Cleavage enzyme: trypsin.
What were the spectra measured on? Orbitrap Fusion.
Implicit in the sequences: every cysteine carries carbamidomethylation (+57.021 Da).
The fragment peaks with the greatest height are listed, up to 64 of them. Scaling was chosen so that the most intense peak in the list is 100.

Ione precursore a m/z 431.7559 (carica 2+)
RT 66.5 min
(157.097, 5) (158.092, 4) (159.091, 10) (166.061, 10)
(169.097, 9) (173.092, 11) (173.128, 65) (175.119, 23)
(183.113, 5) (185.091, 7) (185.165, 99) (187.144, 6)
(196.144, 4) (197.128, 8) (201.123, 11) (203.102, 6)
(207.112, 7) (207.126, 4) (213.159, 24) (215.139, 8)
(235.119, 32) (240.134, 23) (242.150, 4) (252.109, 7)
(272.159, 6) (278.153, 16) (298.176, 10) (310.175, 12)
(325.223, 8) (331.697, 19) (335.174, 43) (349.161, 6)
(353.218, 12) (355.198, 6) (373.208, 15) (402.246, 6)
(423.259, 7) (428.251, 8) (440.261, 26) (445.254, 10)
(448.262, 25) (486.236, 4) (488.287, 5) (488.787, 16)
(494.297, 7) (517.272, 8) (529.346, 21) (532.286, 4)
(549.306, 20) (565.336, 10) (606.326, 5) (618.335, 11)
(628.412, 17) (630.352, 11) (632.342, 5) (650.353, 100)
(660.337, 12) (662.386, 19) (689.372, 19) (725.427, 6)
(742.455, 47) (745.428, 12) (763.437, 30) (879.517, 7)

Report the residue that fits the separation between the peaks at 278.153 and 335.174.
gap=57.021; residue=glycine (G); residue mass=57.021

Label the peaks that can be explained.
278.153 is y2; 335.174 is y3; 448.262 is y4; 549.306 is y5; 650.353 is y6; 763.437 is y7; 213.159 is b2; 632.342 is y6-H2O; 745.428 is y7-H2O; 185.165 is a2; 272.159 is internal TLG; 373.208 is internal TTLG

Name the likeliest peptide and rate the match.
VLTTLGMK [high, 99%]